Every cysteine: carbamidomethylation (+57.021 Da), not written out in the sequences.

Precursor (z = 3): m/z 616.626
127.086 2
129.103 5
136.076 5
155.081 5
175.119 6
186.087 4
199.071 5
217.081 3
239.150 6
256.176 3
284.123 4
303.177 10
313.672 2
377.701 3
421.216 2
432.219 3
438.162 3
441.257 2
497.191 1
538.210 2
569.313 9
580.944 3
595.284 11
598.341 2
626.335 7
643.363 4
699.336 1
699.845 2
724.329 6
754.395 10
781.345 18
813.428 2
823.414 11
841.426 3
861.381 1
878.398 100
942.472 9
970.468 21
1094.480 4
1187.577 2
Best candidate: VRQGQGQSEPGEYEQR
Est. probability: 0.99
Lower-ranked matches: none close
Molecular formula: C75H118N26O29
Calculated mass: 1846.8558 Da
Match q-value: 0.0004
Observed mass: 1846.856 Da
Stretches of unproven order: V1-R2, Q3-G4
Ions assigned: 127.086 = int. PG-CO, 136.076 = imm(Y), 155.081 = int. PG, 175.119 = y1+, 186.087 = int. QG, 199.071 = int. SE-H2O, 217.081 = int. SE, 239.150 = b2-NH3+, 256.176 = b2+, 284.123 = int. EPG, 303.177 = y2+, 313.672 = b6++, 377.701 = b7++, 421.216 = b8++, 432.219 = y3+, 441.257 = b4+, 569.313 = b5+, 595.284 = y4+, 598.341 = a6+, 626.335 = b6+, 724.329 = y5+, 754.395 = b7+, 781.345 = y6+, 813.428 = a8+, 823.414 = b8-H2O+, 841.426 = b8+, 878.398 = y7+, 942.472 = a9+, 970.468 = b9+, 1094.480 = y9+

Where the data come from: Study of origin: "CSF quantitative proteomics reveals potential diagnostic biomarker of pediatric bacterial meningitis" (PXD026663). Sampled organism(s): Homo sapiens. Experimental condition: material: cerebrospinal fluid. The proteins underwent trypsin digestion. The mass spectrometer was Q Exactive. Fragment peaks have been charge-reduced to 1+ wherever their charge could be determined.